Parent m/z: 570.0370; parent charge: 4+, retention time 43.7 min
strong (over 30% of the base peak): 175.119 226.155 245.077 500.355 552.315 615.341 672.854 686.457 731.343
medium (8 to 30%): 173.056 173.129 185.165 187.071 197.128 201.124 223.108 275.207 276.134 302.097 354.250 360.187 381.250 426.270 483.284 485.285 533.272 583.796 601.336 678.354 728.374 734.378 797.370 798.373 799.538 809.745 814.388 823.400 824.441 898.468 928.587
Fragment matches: 275.207 is y2 +KK, 500.355 is y4 +PK, 686.457 is y6 +SV, 799.538 is y7 +I, 928.587 is y8 +E, 615.341 is y11^2 +GED, 672.854 is y12^2 +D, 823.400 is y15^2 +GDE, 201.124 is b2 +VT, 533.272 is b5 +FQG, 728.374 is y13-H2O^2, 814.388 is y15-H2O^2, 173.129 is a2, 302.097 is int GDE, 354.250 is int PKK
Proposed peptides:
  VTFQGVGDEDGEDEISVPKKK, probability 0.99
PTMs: none | Monoisotopic mass: 2276.1172 Da | Precursor error: +0.7 ppm | Share of listed intensity explained: 42% | Cleavages seen: 10 of 20 | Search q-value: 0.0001 | Protein match: CD2 antigen cytoplasmic tail-binding protein 2 (Cd2bp2, Q9CWK3) | Protein positions: 6-26 | Organism: Mus musculus | Neutral mass: 2276.119 Da | Order not fixed by the main ion series: V1-T2, F3-G5, G7-E9, G11-D13, S16-V17, P18-K19

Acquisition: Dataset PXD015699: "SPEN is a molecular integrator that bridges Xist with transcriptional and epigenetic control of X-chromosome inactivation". The sample was prepared from Mus musculus. Enzyme used for proteolysis: trypsin. Mass spectrometer Q Exactive HF-X, fragmentation HCD.